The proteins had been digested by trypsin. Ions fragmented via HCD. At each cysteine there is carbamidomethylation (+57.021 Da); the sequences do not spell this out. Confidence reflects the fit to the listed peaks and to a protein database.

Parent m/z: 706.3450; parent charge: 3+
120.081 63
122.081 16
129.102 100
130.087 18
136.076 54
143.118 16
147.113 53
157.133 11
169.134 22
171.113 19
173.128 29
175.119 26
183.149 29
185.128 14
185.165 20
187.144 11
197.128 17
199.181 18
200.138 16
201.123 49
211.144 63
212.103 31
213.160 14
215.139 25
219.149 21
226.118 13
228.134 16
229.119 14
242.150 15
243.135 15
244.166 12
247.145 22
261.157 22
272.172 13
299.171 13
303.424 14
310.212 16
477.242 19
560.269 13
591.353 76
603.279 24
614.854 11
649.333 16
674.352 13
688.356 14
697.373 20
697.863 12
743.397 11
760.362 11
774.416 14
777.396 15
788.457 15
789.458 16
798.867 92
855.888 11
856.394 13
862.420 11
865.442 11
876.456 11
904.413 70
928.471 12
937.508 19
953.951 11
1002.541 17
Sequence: LPVPNPNACQDHGLSCPLK, fairly high
Modifications: only the fixed ones
Chemical formula: C90H145N27O28S2
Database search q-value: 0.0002
Observed mass: 2116.013 Da
Order taken from the database: L1-P2, P6-H12, G13-L18
Annotated peaks:
y_1-H2O+: 129.102
y_14++: 798.867
y_16++: 904.413
b_2+: 211.144
y_1+: 147.113
a_2+: 183.149
y_16+++: 603.279
y_1-NH3+: 130.087
b_3+: 310.212
y_7+: 774.416
y_15++ M+1: 856.394
y_15++: 855.888
y_17++: 953.951